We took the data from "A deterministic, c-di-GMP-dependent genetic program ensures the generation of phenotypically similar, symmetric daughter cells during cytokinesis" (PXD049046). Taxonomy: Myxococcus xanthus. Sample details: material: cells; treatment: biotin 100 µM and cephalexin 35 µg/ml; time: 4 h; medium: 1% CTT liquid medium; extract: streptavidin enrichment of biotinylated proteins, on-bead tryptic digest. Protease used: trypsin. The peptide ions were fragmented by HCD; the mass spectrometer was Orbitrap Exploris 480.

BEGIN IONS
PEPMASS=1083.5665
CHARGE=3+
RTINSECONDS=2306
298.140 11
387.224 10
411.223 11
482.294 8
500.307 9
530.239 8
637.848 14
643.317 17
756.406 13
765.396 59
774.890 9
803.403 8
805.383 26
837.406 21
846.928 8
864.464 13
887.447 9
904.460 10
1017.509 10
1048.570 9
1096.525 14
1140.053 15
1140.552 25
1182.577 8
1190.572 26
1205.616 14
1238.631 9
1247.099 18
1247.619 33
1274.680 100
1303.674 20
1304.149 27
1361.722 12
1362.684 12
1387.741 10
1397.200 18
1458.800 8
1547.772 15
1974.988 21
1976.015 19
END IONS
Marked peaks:
m/z 765.396: y7
m/z 864.464: y8
m/z 1274.680: y12
m/z 637.848: y12++
m/z 1458.800: y14
m/z 387.224: b4
m/z 500.307: b5
m/z 1547.772: b13
m/z 482.294: b5-H2O
m/z 837.406: b15-H2O++
m/z 298.140: PEA internal
m/z 411.223: AIPE internal
Top candidate: TTIAILENYQREDGSVAIPEALVPYMGGLK, probability 90%
Mods: none | Molecular formula: C145H234N36O46S | Calculated mass: 3247.6799 Da | Precursor error: -0.7 ppm | Intensity explained: 39% | From protein: Serine--tRNA ligase (serS, Q1DAZ4) | Measured neutral mass: 3247.678 Da | Residues whose order the peaks leave open: T1-A4, L6-D13, G14-V16, A17-I18, P19-L22, P24-K30